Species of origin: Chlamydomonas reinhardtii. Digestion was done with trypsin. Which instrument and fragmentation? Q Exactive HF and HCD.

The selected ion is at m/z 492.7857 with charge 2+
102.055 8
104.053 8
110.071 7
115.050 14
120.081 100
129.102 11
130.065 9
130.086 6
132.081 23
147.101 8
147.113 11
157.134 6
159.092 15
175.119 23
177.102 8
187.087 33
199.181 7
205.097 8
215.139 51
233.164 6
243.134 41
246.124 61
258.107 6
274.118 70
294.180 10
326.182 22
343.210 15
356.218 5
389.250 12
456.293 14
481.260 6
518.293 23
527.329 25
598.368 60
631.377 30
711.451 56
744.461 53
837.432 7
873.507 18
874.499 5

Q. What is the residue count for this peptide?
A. Length: 9 residues.

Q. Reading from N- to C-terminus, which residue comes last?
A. Arginine, written R.

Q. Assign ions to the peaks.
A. 175.119 [y(1)], 343.210 [y(3)], 456.293 [y(4)], 527.329 [y(5)], 598.368 [y(6)], 711.451 [y(7)], 274.118 [b(2)], 326.182 [y(3)-NH3], 246.124 [a(2)], 159.092 [imm(W)]

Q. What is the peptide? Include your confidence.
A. SWLAALPAR
Conf.: 99%

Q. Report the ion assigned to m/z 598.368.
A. m/z 598.368: y(6), the last 6 residues (AALPAR), charge 1+.

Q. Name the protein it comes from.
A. Uncharacterized protein (CHLRE_12g555950v5, A0A2K3D5V4), residues 2392 to 2400.